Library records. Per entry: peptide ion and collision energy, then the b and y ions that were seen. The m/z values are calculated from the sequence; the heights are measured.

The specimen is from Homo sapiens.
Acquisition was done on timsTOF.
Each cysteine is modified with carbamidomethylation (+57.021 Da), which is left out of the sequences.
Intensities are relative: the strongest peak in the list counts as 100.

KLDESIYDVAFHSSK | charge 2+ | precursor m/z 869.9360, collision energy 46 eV
357.213 -> 56 b3
458.236 -> 99 y4
486.256 -> 69 b4
676.341 -> 69 y6
686.372 -> 46 b6
775.410 -> 58 y7
964.462 -> 49 b8
1053.500 -> 100 y9
1134.568 -> 20 b10
1253.616 -> 63 y11
1281.636 -> 11 b11
1497.686 -> 36 y13
1592.759 -> 58 b14

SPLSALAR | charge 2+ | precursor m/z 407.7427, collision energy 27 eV
185.092 -> 21 b2
298.176 -> 14 b3
359.240 -> 16 y3
385.208 -> 19 b4
430.277 -> 22 y4
517.309 -> 100 y5
630.393 -> 72 y6
640.366 -> 8 b7
727.446 -> 7 y7

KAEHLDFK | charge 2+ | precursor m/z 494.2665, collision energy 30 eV
294.181 -> 42 y2
329.182 -> 21 b3
409.208 -> 45 y3
466.241 -> 74 b4
522.292 -> 26 y4
579.325 -> 36 b5
659.351 -> 26 y5
694.352 -> 100 b6
788.394 -> 32 y6
841.420 -> 59 b7
859.431 -> 56 y7

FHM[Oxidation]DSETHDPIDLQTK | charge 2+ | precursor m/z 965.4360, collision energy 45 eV
376.219 -> 55 y3
432.170 -> 78 b3
489.303 -> 92 y4
604.330 -> 97 y5
814.467 -> 65 y7
864.319 -> 78 b7
929.494 -> 100 y8
1001.378 -> 78 b8
1066.553 -> 92 y9
1116.405 -> 56 b9
1167.600 -> 14 y10

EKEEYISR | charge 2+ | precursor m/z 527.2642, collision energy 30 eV
262.151 -> 64 y2
375.235 -> 21 y3
387.187 -> 57 b3
538.298 -> 42 y4
667.341 -> 99 y5
796.384 -> 100 y6

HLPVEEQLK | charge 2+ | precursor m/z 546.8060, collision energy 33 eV
251.150 -> 61 b2
388.255 -> 41 y3
646.341 -> 100 y5
705.357 -> 41 b6
745.409 -> 42 y6
833.415 -> 63 b7
842.462 -> 58 y7
946.499 -> 43 b8
955.546 -> 33 y8